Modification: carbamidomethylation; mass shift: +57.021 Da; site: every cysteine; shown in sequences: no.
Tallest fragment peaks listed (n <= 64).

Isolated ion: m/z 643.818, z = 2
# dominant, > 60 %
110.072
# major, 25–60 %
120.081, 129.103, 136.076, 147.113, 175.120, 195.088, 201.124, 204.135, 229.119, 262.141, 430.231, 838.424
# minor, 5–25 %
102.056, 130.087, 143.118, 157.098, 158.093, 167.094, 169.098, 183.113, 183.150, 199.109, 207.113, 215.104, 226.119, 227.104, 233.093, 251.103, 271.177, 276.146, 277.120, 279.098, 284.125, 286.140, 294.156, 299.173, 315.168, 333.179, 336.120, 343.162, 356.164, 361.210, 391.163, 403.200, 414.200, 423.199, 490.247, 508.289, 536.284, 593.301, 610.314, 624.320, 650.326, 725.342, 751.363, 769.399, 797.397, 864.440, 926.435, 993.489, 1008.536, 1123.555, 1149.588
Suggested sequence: HGVEIGGFEVDK
Match probability: 90%
Backbone bonds with an ion: 11 of 11 | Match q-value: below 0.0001 | Neutral mass: 1285.621 Da
Ion assignments: {"102.056": "imm E", "110.072": "imm H", "120.081": "imm F", "129.103": "y1-H2O", "130.087": "y1-NH3", "147.113": "y1", "167.094": "a2", "195.088": "b2", "262.141": "y2", "276.146": "b3-H2O", "286.140": "int GVE", "294.156": "b3", "361.210": "y3", "391.163": "int GGFE", "423.199": "b4", "490.247": "y4", "508.289": "a5", "536.284": "b5", "593.301": "b6", "650.326": "b7", "751.363": "y7", "769.399": "a8", "797.397": "b8", "864.440": "y8", "926.435": "b9", "993.489": "y9", "1149.588": "y11"}

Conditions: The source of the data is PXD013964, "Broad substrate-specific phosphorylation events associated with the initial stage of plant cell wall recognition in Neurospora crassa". This sample is of Neurospora crassa origin. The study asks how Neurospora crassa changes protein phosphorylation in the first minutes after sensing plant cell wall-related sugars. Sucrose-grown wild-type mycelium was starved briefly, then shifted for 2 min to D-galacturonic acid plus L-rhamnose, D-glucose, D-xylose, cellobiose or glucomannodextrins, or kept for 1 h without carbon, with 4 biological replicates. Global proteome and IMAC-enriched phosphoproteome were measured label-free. The sample: strain: FGSC 2489; genotype: wild type; medium: Vogel's salts, pre-grown on 2% sucrose; treatment: cellobiose; dose: 0.5%; time: 2 minute. Protein cleavage by trypsin. The measurements were made on Q Exactive.